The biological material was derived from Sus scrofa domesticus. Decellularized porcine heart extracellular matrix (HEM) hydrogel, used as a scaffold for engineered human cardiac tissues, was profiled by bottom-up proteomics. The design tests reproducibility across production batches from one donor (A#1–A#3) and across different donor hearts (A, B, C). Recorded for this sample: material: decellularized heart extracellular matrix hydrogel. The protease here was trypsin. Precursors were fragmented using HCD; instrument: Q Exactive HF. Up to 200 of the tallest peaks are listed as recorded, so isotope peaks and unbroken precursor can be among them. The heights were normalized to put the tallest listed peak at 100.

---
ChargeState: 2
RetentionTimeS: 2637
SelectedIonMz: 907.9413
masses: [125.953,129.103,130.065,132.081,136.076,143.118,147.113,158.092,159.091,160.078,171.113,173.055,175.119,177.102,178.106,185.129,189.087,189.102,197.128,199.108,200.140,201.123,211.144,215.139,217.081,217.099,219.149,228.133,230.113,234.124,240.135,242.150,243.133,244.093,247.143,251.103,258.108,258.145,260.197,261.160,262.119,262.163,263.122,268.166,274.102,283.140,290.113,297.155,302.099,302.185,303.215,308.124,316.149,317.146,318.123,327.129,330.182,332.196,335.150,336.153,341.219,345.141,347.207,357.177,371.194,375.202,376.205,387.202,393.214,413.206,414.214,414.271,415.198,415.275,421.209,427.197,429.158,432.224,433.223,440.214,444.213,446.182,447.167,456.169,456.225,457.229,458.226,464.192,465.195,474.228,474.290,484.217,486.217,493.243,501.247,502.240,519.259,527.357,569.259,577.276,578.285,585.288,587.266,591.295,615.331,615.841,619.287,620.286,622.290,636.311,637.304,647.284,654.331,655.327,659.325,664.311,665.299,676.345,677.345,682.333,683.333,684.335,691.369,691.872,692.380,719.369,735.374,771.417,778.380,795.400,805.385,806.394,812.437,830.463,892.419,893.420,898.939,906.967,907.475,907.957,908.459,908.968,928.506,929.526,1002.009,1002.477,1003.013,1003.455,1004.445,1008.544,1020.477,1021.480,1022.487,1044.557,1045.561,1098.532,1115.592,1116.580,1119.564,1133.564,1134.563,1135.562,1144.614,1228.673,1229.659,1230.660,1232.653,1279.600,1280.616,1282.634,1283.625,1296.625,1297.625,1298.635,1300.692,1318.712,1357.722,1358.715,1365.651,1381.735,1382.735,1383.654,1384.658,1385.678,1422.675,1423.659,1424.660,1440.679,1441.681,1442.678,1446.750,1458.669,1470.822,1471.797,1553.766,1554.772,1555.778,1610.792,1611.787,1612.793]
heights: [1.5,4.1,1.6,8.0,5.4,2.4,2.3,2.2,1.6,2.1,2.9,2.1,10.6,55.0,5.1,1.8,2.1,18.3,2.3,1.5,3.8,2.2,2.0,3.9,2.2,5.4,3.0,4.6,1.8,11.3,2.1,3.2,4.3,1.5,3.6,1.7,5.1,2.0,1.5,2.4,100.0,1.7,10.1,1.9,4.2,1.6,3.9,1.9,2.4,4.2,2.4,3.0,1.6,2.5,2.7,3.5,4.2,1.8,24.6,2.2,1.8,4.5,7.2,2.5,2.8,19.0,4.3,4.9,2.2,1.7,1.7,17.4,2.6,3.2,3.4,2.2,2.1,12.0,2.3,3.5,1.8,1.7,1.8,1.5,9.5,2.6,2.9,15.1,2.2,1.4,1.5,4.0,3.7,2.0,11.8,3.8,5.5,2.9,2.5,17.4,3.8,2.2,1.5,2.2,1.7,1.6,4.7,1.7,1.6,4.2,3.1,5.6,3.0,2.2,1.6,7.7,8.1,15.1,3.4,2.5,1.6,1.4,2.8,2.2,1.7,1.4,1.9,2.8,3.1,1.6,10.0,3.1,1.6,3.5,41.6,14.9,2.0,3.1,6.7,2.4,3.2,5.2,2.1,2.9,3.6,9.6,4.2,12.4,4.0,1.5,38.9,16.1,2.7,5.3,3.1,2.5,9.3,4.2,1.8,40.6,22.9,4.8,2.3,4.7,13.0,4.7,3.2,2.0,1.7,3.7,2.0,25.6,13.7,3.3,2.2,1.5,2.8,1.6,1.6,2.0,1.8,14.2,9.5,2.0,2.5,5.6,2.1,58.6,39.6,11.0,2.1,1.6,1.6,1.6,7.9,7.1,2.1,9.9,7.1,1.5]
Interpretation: (cam)-FGIGSYLQSEVIEC(cam)R
Confidence in the match: high
Also possible: none in contention
Formula: C79H123N21O26S | Error: +0.6 ppm | Matched intensity: 69% | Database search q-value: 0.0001 | Measured neutral mass: 1813.868 Da
Labelled peaks: immonium Y (136.08) | internal-GI-CO (143.12) | y1-NH3 (158.09) | internal-GI (171.11) | y1 (175.12) | a1 (177.10) | a1+i (178.11) | internal-SE-CO (189.09) | internal-IE-CO (215.14) | internal-SE (217.08) | internal-GIG (228.13) | a2 (234.12) | internal-IGS-H2O (240.14) | internal-LQ (242.15) | internal-IE (243.13) | internal-SY (251.10) | internal-IGS (258.15) | b2 (262.12) | b2+i (263.12) | internal-GSY-H2O (290.11) | internal-GSY (308.12) | internal-SEV (316.15) | y2-NH3 (318.12) | internal-QSE-H2O (327.13) | y2 (335.15) | y2+i (336.15) | internal-QSE (345.14) | a3 (347.21) | b3 (375.20) | b3+i (376.21) | internal-IGSY (421.21) | b4 (432.22) | b4+i (433.22) | y3-H2O (446.18) | y3-NH3 (447.17) | internal-LQSE (458.23) | y3 (464.19) | y3+i (465.20) | b5-H2O (501.25) | b5 (519.26) | y4 (577.28) | b6-H2O (664.31) | y5 (676.35) | y5+i (677.35) | b7 (795.40) | y6 (805.39) | y6+i (806.39) | y7 (892.42) | y7+i (893.42) | prec-H2O²⁺ (898.94) | y8-H2O (1002.48) | y8-NH3 (1003.46) | y8 (1020.48) | y8+i (1021.48) | y8+2i (1022.49) | y9 (1133.56) | y9+i (1134.56) | y9+2i (1135.56) | y10-NH3 (1279.60) | y10 (1296.63) | y10+i (1297.63) | y10+2i (1298.64) | y11-H2O (1365.65) | y11 (1383.65) | y11+i (1384.66) | y12-H2O (1422.68) | y12-NH3 (1423.66) | y12-NH3+i (1424.66) | y12 (1440.68) | y12+i (1441.68) | y12+2i (1442.68) | y13 (1553.77) | y13+i (1554.77) | y13+2i (1555.78) | y14 (1610.79) | y14+i (1611.79) | y14+2i (1612.79)